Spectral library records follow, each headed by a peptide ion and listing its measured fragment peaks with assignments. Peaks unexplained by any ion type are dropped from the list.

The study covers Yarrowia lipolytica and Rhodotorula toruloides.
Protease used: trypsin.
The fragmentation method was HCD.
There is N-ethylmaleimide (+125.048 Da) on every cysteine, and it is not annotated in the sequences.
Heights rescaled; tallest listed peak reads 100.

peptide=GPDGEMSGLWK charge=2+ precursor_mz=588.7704
127.085	41	a2
129.101	7	y1-H2O
130.085	3	y1-NH3
145.060	5	int SG
147.112	11	y1
155.080	17	b2
159.090	7	immonium W
171.112	2	int GL
213.087	3	int PD
270.107	8	b3
300.169	2	int LW
316.164	4	y2-NH3
327.129	4	b4
333.191	14	y2
399.150	3	int PDGE
438.161	3	b5-H2O
446.275	2	y3
503.297	9	y4
551.258	5	y10-H2O(2+)
560.259	61	y10(2+)
579.767	16	prec-H2O(2+)
721.369	19	y6
844.350	4	b9
850.411	13	y7
907.431	18	y8
1004.457	6	y9-H2O
1022.458	100	y9
Confidence: confident

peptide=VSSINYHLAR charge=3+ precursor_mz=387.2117
110.070	10	immonium H
136.074	5	immonium Y
147.075	6	int SS-CO
158.091	2	y1-NH3
159.112	20	a2
169.096	2	b2-H2O
173.127	36	int SI-CO
175.070	8	int SS
175.118	21	y1
183.112	1	int SI-H2O
187.106	9	b2
201.122	7	int SI
223.154	2	int HL-CO
228.133	6	int IN
246.155	16	y2
248.652	10	y4(2+)
250.117	8	int NY-CO
251.149	4	int HL
270.143	11	int SSI-H2O
278.114	1	int NY
288.155	2	int SSI
301.128	4	int YH
315.165	6	int SIN
330.183	8	y5(2+)
359.239	25	y3
378.692	5	y6-NH3(2+)
402.197	3	int SSIN
414.212	2	int YHL
415.171	5	int NYH
435.233	3	y7-NH3(2+)
443.747	17	y7(2+)
478.259	1	y8-H2O(2+)
478.749	3	y8-NH3(2+)
479.269	2	y4-NH3
487.263	19	y8(2+)
496.298	50	y4
521.774	4	y9-H2O(2+)
522.267	6	y9-NH3(2+)
528.256	4	int INYH
530.780	21	y9(2+)
531.285	24	y9(2+) M+1
659.359	46	y5
756.377	12	y6-NH3
773.403	100	y6
869.461	2	y7-NH3
886.485	15	y7
Confidence: confident

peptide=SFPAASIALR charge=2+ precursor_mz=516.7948
120.080	25	immonium F
141.102	7	int PA-CO
169.097	10	int PA
175.119	2	y1
207.113	31	a2
235.108	6	b2
240.134	4	int PAA
327.165	1	int PAAS
359.241	3	y3
390.740	2	y8-H2O(2+)
399.746	100	y8(2+)
472.325	3	y4
559.357	9	y5
630.394	22	y6
701.431	16	y7
798.484	36	y8
Confidence: confident

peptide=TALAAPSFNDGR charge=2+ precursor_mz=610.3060
120.080	5	immonium F
145.096	7	a2
157.132	2	int AL-CO
173.091	14	b2
175.118	2	y1
185.127	6	int AL
232.139	6	y2
256.164	5	int ALA
286.175	15	b3
329.218	2	a4
339.201	3	b4-H2O
357.212	13	b4
396.684	12	y7(2+)
400.254	5	a5
410.238	6	b5-H2O
428.250	6	b5
432.204	6	y8(2+)
695.311	5	y6
774.355	3	y7-H2O
775.333	3	y7-NH3
792.362	100	y7
863.399	30	y8
934.434	32	y9
1047.515	7	y10
Confidence: confident